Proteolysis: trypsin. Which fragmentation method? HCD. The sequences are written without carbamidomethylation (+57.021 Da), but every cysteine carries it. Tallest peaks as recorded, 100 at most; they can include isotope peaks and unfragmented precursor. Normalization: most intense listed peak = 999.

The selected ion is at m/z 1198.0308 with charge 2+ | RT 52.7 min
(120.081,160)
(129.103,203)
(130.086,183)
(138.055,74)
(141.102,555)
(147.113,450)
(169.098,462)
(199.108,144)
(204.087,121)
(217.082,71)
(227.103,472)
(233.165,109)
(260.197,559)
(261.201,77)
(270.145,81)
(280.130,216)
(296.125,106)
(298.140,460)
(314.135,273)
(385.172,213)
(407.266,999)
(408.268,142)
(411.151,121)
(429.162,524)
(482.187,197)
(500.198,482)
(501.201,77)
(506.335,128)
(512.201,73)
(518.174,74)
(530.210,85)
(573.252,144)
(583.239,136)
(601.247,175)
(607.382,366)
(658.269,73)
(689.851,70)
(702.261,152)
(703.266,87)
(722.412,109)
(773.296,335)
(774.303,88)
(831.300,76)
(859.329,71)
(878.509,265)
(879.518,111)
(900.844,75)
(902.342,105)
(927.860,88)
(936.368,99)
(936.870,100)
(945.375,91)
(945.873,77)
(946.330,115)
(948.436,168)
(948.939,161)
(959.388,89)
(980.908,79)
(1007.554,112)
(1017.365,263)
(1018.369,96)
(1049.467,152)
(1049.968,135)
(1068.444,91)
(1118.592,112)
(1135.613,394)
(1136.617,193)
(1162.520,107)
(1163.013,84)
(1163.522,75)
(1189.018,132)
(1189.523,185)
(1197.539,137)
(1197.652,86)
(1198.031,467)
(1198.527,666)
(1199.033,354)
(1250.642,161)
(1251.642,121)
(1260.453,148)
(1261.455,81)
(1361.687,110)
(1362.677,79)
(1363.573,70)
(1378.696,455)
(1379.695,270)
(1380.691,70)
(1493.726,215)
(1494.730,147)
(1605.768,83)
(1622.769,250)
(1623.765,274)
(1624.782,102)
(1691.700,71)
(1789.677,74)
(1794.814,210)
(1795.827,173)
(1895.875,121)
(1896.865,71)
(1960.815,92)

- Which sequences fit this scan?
  APESDTGDEDQDQERDTVFLK
Match confidence: 99%
Close rivals: none

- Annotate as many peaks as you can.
  147.113 [y1], 260.197 [y2], 407.266 [y3], 506.335 [y4], 607.382 [y5], 722.412 [y6], 878.509 [y7], 1007.554 [y8], 1135.613 [y9], 1250.642 [y10], 1378.696 [y11], 689.851 [y11^2], 1493.726 [y12], 1622.769 [y13], 1794.814 [y15], 1895.875 [y16], 948.436 [y16^2], 1049.467 [y18^2], 1162.520 [y20^2], 169.098 [b2], 298.140 [b3], 385.172 [b4], 500.198 [b5], 601.247 [b6], 658.269 [b7], 773.296 [b8], 902.342 [b9], 1017.365 [b10], 1260.453 [b12], 945.375 [b17^2], 1068.444 [b19^2], 129.103 [y1-H2O], 130.086 [y1-NH3], 1118.592 [y9-NH3], 280.130 [b3-H2O], 482.187 [b5-H2O], 583.239 [b6-H2O], 936.368 [b17-H2O^2], 141.102 [a2], 270.145 [a3], 573.252 [a6], 1189.018 [parent-H2O^2], 1198.031 [parent^2], 199.108 [int PE-CO], 217.082 [int ES], 227.103 [int PE], 296.125 [int PES-H2O], 314.135 [int PES], 429.162 [int PESD], 530.210 [int PESDT], 120.081 [imm F], 261.201 [y2 isotope], 408.268 [y3 isotope], 501.201 [b5 isotope], 774.303 [b8 isotope], 879.518 [y7 isotope], 936.870 [b17-H2O^2 isotope], 945.873 [b17^2 isotope], 948.939 [y16^2 isotope], 1018.369 [b10 isotope], 1049.968 [y18^2 isotope], 1136.617 [y9 isotope], 1163.013 [y20^2 isotope], 1163.522 [y20^2 2nd isotope], 1189.523 [parent-H2O^2 isotope], 1198.527 [parent^2 isotope], 1199.033 [parent^2 2nd isotope], 1251.642 [y10 isotope], 1261.455 [b12 isotope], 1379.695 [y11 isotope], 1380.691 [y11 2nd isotope], 1494.730 [y12 isotope], 1623.765 [y13 isotope], 1624.782 [y13 2nd isotope], 1795.827 [y15 isotope], 1896.865 [y16 isotope]

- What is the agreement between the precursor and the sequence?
  The calculated m/z comes out at 1198.0302, for an error of +0.5 ppm.